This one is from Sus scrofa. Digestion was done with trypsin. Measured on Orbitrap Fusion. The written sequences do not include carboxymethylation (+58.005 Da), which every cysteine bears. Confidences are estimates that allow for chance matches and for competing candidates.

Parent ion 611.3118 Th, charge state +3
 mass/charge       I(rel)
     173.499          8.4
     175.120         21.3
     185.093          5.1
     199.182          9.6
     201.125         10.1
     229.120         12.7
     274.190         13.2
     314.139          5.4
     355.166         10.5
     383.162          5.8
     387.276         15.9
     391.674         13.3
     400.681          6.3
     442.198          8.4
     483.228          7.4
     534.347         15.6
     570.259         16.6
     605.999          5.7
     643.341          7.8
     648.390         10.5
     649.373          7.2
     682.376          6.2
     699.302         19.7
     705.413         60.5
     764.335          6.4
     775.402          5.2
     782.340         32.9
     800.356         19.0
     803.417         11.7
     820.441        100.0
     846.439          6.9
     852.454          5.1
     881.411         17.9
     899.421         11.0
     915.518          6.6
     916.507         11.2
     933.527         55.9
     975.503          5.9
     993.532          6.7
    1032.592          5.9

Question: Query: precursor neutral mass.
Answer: In daltons, 1830.914, from (m/z − 1.00728) × 3.

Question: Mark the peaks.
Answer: 175.120 -> y1+ +R | 274.190 -> y2+ +V | 387.276 -> y3+ +I | 534.347 -> y4+ +F | 648.390 -> y5+ +N | 705.413 -> y6+ +G | 820.441 -> y7+ +D | 933.527 -> y8+ +L | 1032.592 -> y9+ +V | 185.093 -> b2+ +SP | 314.139 -> b3+ +E | 442.198 -> b4+ +Q | 570.259 -> b5+ +Q | 699.302 -> b6+ +E | 800.356 -> b7+ +T | 899.421 -> b8+ +V | 803.417 -> y7-NH3+ | 915.518 -> y8-H2O+ | 916.507 -> y8-NH3+ | 782.340 -> b7-H2O+ | 881.411 -> b8-H2O+ | 201.125 -> internal-TV | 229.120 -> internal-LD | 355.166 -> internal-PEQ | 483.228 -> internal-PEQQ

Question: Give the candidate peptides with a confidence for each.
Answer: SPEQQETVLDGNFIVR (99%)